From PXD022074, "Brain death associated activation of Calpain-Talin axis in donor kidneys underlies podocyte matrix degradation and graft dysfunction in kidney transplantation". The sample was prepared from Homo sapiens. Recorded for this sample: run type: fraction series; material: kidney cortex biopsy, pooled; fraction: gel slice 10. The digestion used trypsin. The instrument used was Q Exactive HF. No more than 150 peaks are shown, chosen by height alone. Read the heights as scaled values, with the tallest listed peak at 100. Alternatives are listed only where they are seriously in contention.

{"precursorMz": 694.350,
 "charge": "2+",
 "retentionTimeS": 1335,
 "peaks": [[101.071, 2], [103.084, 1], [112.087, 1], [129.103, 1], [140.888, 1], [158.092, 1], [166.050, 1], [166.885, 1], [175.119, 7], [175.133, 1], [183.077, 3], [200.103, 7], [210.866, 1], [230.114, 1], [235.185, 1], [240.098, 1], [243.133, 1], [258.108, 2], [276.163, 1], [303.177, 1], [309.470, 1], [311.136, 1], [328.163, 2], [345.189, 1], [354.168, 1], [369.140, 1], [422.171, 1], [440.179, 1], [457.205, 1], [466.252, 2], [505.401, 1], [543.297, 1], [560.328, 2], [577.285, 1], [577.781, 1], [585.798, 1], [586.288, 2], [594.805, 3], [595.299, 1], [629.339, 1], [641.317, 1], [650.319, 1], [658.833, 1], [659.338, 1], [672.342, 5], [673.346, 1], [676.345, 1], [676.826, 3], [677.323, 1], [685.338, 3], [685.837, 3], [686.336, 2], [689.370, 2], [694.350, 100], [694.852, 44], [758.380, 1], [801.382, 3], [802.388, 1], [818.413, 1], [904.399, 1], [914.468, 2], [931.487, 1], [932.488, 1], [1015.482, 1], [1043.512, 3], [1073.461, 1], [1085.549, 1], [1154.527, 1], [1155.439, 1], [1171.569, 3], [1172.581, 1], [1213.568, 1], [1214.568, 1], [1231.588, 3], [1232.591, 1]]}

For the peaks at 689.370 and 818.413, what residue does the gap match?
Difference 129.043, in line with glutamate (E) (residue mass 129.043).

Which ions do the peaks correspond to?
101.07,imm(Q)
112.09,imm(R-NH3)
158.09,y1-NH3
175.12,y1
183.08,b2-NH3
200.10,b2
230.11,internal QT
240.10,internal QE-H2O
243.13,internal EL
258.11,internal QE
311.14,b3-NH3
328.16,b3
345.19,y5(2+)
440.18,b4-NH3
457.21,b4
466.25,y7(2+)
543.30,y4-NH3
560.33,y4
585.80,y9-H2O(2+)
586.29,y9-NH3(2+)
594.81,y9(2+)
650.32,y10-NH3(2+)
658.83,y10(2+)
659.34,y10(2+)+i
672.34,y5-NH3
673.35,y5-NH3+i
685.84,parent-NH3(2+)
686.34,parent-NH3(2+)+i
689.37,y5
694.35,parent(2+)
694.85,parent(2+)+i
801.38,y6-NH3
802.39,y6-NH3+i
818.41,y6
914.47,y7-NH3
931.49,y7
932.49,y7+i
1043.51,y8-NH3
1171.57,y9-NH3
1172.58,y9-NH3+i

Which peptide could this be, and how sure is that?
AQQELEEQTRR (prob. 0.99)

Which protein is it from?
Moesin (MSN, P26038), residues 361 to 371.